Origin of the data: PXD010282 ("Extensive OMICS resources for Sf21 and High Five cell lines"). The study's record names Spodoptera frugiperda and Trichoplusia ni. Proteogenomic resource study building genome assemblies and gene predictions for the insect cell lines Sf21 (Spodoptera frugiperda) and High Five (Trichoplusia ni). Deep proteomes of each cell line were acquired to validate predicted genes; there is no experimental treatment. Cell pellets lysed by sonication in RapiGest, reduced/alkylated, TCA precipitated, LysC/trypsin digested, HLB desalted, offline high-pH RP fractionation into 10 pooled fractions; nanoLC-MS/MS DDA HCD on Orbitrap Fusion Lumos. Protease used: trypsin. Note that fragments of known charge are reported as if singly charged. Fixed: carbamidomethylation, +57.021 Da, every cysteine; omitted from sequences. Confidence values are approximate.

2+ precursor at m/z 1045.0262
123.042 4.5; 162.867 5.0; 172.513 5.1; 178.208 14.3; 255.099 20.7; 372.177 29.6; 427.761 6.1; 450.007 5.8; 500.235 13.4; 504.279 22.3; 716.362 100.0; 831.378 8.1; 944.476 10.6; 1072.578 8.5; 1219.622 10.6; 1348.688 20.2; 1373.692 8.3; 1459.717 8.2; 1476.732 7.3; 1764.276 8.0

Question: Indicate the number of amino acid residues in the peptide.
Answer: The peptide is 17 residues long.

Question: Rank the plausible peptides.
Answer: (+42.01)-TEVQLQEFKLDPDSELR
Posterior probability: 0.99

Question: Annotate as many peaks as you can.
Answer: {"y6": 716.362, "b3": 372.177, "y4": 504.279, "b2-18": 255.099, "y11": 1348.688, "b4": 500.235, "y10": 1219.622, "y8": 944.476, "y9": 1072.578, "b11": 1373.692, "y12-17": 1459.717, "y7": 831.378, "y12": 1476.732}